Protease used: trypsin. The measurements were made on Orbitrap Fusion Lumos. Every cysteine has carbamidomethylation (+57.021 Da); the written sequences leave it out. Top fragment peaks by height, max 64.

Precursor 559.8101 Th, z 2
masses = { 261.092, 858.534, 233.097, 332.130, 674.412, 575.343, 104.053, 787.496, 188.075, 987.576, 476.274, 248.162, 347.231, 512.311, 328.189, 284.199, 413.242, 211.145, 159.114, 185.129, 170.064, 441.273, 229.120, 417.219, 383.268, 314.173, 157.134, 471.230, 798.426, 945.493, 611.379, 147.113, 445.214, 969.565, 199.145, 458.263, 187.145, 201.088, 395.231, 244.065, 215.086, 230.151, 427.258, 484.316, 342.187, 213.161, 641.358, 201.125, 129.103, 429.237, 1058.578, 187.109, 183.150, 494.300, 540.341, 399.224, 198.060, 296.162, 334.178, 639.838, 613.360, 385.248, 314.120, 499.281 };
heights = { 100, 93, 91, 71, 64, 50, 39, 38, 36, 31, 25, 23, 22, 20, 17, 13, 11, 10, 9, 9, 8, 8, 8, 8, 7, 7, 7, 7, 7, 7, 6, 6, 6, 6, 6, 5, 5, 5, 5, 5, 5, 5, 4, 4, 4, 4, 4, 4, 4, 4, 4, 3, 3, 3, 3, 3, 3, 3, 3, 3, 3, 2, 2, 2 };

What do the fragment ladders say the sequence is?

Given a precursor m/z of 559.8101 and a charge of 2+, the neutral mass equals 1117.606 Da.

Start at 19.018 (water plus a proton) and follow the y series from the C-terminus:
y1 147.113: +128.095 = K
y2 248.162: +101.049 = T
y3 347.231: +99.069 = V
y4 476.274: +129.043 = E
y5 575.343: +99.069 = V
y6 674.412: +99.069 = V
y7 787.496: +113.084 = L/I
y8 858.534: +71.038 = A
y9 987.576: +129.042 = E
MH+ minus the last y ion: 131.04 = M

From a start of one proton (1.007), the b ions read from the N-terminal end:
b2 261.092: +260.085 = possibly E + M
b3 332.130: +71.038 = A
b4 445.214: +113.084 = L/I

Answer: the peptide is MEALVVEVTK, with calculated mass 1117.605 Da. Note that the steps do not separate L from I.

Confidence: secure
Labelled peaks: M immonium at 104.053 | y1-H2O at 129.103 | y1 at 147.113 | int. AL-CO at 157.134 | int. AL at 185.129 | int. VV at 199.145 | int. EA at 201.088 | int. VT at 201.125 | int. LV at 213.161 | int. VE at 229.120 | y2-H2O at 230.151 | a2 at 233.097 | y2 at 248.162 | b2 at 261.092 | int. ALV at 284.199 | int. EAL-H2O at 296.162 | b3-H2O at 314.120 | int. EAL at 314.173 | int. VVE at 328.189 | b3 at 332.130 | y3 at 347.231 | int. ALVV at 383.268 | y7-H2O 2+ at 385.248 | int. EALV at 413.242 | a4 at 417.219 | int. VVEV at 427.258 | int. VEVT at 429.237 | int. LVVE at 441.273 | b4 at 445.214 | y4-H2O at 458.263 | y4 at 476.274 | y5 at 575.343 | y6 at 674.412 | y7 at 787.496 | y8 at 858.534 | y9-H2O at 969.565 | y9 at 987.576